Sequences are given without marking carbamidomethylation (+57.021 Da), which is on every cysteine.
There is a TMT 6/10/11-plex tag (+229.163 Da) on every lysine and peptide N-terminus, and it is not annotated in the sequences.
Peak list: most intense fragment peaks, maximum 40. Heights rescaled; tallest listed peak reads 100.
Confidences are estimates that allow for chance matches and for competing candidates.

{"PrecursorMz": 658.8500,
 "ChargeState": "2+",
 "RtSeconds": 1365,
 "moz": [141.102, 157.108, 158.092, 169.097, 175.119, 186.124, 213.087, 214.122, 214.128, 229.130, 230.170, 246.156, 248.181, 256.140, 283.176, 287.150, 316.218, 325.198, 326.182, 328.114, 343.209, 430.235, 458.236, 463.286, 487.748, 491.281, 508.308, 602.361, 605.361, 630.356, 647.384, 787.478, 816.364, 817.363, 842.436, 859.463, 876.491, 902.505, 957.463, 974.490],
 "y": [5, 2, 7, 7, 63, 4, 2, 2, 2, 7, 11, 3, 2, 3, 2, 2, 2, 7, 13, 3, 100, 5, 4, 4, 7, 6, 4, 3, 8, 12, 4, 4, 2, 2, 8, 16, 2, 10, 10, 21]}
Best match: NFRPDDPAR
Conf.: 99%
Elemental formula: C54[13C]4H90N17[15N]O17 | Matched intensity: 86% | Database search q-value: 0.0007 | Observed mass: 1315.685 Da
Peak assignments:
m/z 141.10: int PA-CO
m/z 157.11: y1-H2O
m/z 158.09: y1-NH3
m/z 169.10: int PA
m/z 175.12: y1
m/z 213.09: int PD
m/z 229.13: y2-NH3
m/z 230.17: tag ion
m/z 246.16: y2
m/z 316.22: a1
m/z 325.20: y3-H2O
m/z 326.18: y3-NH3
m/z 328.11: int PDD
m/z 343.21: y3
m/z 430.24: b5++
m/z 458.24: y4
m/z 463.29: a2
m/z 487.75: b6++
m/z 491.28: b2
m/z 630.36: b3-NH3
m/z 647.38: b3
m/z 842.44: b5-NH3
m/z 859.46: b5
m/z 957.46: b6-NH3
m/z 974.49: b6

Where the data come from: The sample material stems from Mus musculus. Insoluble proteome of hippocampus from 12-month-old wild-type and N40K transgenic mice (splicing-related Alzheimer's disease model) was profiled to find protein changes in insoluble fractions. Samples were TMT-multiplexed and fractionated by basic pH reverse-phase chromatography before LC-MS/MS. The proteins had been digested by trypsin. The mass spectrometer used was Q Exactive HF, with HCD as the fragmentation method.